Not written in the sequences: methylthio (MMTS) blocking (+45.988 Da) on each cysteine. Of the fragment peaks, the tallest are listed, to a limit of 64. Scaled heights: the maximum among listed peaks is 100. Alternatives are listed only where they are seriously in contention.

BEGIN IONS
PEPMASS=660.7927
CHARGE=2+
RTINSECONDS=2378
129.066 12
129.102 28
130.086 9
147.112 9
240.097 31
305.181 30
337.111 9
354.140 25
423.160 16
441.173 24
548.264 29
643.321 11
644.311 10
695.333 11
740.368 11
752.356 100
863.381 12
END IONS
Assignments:
* 147.112 = y1 +K
* 305.181 = y3 +SA
* 548.264 = y5 +NE
* 695.333 = y6 +F
* 752.356 = y7 +G
* 240.097 = b2 +[Gln->pyro-Glu]-QQ
* 354.140 = b3 +N
* 441.173 = b4 +S
* 129.102 = y1-18
* 130.086 = y1-17
* 863.381 = y8-17
* 337.111 = b3-17
* 423.160 = b4-18
First choice: [Gln->pyro-Glu]-QQNSQGFNESAK, 0.99
Matched intensity: 88%; Bond coverage: 8 of 11; Protein match: Protein transport protein SFT2 (SFT2, P38166); Location: 25-36; Taxon: Saccharomyces cerevisiae

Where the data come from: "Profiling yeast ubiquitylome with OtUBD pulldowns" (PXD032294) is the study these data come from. Sample: Saccharomyces cerevisiae. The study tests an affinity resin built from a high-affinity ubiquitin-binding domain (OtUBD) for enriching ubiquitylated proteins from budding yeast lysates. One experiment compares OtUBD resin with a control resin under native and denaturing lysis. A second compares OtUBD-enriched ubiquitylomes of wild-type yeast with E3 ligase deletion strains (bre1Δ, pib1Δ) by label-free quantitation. Conditions of this sample: material: whole cell lysate, affinity pulldown eluate; medium: YPD; time: mid-exponential phase. Digestion was done with trypsin. Data acquired on Q Exactive.